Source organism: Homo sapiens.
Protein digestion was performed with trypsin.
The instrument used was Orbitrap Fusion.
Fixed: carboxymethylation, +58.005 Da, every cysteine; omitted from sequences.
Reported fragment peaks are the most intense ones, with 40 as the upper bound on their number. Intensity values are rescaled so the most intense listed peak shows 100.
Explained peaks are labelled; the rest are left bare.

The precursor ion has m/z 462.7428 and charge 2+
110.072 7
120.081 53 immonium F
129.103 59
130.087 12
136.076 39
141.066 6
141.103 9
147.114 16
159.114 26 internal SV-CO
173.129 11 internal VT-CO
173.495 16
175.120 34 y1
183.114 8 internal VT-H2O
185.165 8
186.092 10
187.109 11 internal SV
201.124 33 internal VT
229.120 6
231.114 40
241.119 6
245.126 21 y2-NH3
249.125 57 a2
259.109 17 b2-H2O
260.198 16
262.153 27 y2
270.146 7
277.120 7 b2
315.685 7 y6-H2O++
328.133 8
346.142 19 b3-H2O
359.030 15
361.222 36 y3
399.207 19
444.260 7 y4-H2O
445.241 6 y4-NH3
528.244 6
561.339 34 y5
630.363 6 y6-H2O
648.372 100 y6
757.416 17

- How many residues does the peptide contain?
  8 residues in total.

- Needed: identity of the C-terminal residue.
  R, arginine.

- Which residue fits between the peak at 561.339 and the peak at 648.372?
  Here the gap is 87.033, a match for serine (S) with its residue mass of 87.032.

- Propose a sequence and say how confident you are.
  1. EFSVTVSR: 99%

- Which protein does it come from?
  Cytospin-B (SPECC1, Q5M775), residues 110 to 117.

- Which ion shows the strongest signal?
  The identity of the m/z 648.372 peak is y6: the last 6 residues (SVTVSR), charge 1+.

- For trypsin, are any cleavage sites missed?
  None present.